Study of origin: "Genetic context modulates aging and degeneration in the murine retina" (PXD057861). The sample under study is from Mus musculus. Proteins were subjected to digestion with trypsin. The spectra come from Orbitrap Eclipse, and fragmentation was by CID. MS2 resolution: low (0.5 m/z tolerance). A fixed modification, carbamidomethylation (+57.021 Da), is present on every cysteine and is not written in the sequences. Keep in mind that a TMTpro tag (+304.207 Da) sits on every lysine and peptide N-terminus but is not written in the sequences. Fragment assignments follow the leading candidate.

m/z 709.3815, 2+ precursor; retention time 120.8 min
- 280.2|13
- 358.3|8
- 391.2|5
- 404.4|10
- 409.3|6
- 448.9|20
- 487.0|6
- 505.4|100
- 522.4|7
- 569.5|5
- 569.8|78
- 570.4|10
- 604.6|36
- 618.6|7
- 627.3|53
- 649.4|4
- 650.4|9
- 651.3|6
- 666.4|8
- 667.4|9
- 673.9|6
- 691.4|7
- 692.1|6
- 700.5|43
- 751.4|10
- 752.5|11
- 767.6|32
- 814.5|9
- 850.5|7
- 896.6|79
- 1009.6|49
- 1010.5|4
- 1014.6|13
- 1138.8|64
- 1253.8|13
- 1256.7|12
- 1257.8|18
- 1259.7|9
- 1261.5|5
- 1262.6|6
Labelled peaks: b2 at 505.4 | b5 at 896.6 | b7 at 1138.8 | b6 at 1009.6 | parent-H2O++ at 700.5 | b3 at 604.6 | b4 at 767.6 | y8 at 1014.6 | y2 at 280.2 | b1 at 404.4 | y6 at 814.5 | y4 at 522.4 | y3 at 409.3 | y3-H2O at 391.2 | b6 13C at 1010.5
Top candidate: VTVYELENF
Reliability: high
PTMs: only the fixed ones
Formula: C60[13C]7H101N11[15N]2O20
Error: +1.6 ppm
Intensity explained: 59%
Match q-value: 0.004
Species: Mus musculus
Measured neutral mass: 1416.748 Da
Peptide ends: one end was not made by the enzyme
Order not fixed by the main ion series: N8-F9